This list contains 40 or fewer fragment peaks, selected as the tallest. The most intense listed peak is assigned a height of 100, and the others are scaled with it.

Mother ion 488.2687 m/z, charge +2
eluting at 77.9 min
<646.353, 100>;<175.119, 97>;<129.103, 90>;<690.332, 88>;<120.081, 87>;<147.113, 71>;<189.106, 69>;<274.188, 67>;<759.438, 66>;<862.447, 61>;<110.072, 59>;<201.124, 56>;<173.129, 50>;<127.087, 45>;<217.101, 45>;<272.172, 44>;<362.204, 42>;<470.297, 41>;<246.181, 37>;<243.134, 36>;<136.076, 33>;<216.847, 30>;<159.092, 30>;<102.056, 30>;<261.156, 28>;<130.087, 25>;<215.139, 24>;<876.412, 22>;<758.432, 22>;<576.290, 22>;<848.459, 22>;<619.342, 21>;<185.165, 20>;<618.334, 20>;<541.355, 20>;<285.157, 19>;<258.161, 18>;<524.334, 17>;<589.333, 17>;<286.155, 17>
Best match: LCIGNITNK (very high, 99%)
Mods: none
Chemical formula: C41H74N12O13S
Calculated mass: 974.5219 Da
From protein: Adaptin ear-binding coat-associated protein 1 (NECAP1, Q8NC96)
Protein positions: 161-169
Taxon: Homo sapiens
Residues whose order the peaks leave open: N5-I6
Matched peaks:
<646.353, 100> [y6];<175.119, 97> [unassigned];<129.103, 90> [y1-H2O];<690.332, 88> [unassigned];<120.081, 87> [unassigned];<147.113, 71> [y1];<189.106, 69> [a2];<274.188, 67> [unassigned];<759.438, 66> [y7];<862.447, 61> [y8];<110.072, 59> [unassigned];<201.124, 56> [unassigned];<173.129, 50> [unassigned];<127.087, 45> [unassigned];<217.101, 45> [b2];<272.172, 44> [unassigned];<362.204, 42> [y3];<470.297, 41> [unassigned];<246.181, 37> [unassigned];<243.134, 36> [unassigned];<136.076, 33> [unassigned];<216.847, 30> [unassigned];<159.092, 30> [unassigned];<102.056, 30> [unassigned];<261.156, 28> [y2];<130.087, 25> [y1-NH3];<215.139, 24> [unassigned];<876.412, 22> [unassigned];<758.432, 22> [unassigned];<576.290, 22> [unassigned];<848.459, 22> [unassigned];<619.342, 21> [unassigned];<185.165, 20> [unassigned];<618.334, 20> [unassigned];<541.355, 20> [unassigned];<285.157, 19> [internal IGN];<258.161, 18> [unassigned];<524.334, 17> [unassigned];<589.333, 17> [y5];<286.155, 17> [unassigned]

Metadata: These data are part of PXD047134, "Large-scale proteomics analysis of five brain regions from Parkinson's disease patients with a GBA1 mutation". The biological source of the sample is Homo sapiens. Non-targeted proteomics of post-mortem brain tissue from Parkinson's disease patients with a GBA1 mutation, idiopathic Parkinson's disease patients and matched controls. The study asks how protein levels and pathways differ between these groups across five brain regions. The sample: material: brain tissue; clinical group: idiopathic Parkinson's disease. The sample was digested using trypsin. Instrument and fragmentation method: Q Exactive HF, HCD.